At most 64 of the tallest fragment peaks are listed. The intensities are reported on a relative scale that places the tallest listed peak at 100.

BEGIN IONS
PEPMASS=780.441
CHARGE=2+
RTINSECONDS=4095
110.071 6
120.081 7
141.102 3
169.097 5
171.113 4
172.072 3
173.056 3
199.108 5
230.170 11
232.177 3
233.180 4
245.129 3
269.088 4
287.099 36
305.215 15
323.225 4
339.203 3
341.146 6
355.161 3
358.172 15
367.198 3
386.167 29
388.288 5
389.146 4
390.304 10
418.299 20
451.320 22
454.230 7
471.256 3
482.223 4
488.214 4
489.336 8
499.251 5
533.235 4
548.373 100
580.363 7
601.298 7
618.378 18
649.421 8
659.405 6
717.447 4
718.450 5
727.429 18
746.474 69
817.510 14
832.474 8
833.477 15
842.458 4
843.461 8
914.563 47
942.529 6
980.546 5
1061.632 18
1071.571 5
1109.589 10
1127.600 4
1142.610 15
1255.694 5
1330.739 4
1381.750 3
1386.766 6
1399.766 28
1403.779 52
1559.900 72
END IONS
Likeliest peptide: DGNVIFPAPTPK(tmtpro)
P(correct): 99%
Intensity explained: 51% | Bond coverage: 10 of 11 | Species: Rattus norvegicus | Residues whose order the peaks leave open: D1-G2
Labelled peaks: {"451.320": "y1+", "548.373": "y2+", "649.421": "y3+", "746.474": "y4+", "817.510": "y5+", "914.563": "y6+", "1061.632": "y7+", "173.056": "b2+", "287.099": "b3+", "386.167": "b4+", "499.251": "b5+", "269.088": "b3-H2O+", "482.223": "b5-NH3+", "358.172": "a4+", "471.256": "a5+", "141.102": "internal PA-CO", "169.097": "internal PA", "171.113": "internal PT-CO", "172.072": "internal GN", "199.108": "internal PT", "245.129": "internal FP", "367.198": "internal PAPT", "120.081": "immonium F", "305.215": "whole tag"}

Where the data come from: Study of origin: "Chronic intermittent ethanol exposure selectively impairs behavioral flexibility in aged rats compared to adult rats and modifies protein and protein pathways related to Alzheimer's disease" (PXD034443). The biological material was derived from Rattus norvegicus. Experimental condition: material: hippocampus; time: young adult (8 weeks old at start); tmt mix: ethanol gavage and water gavage rats; fraction: 23. The proteins underwent trypsin digestion. Spectrometer: Q Exactive HF.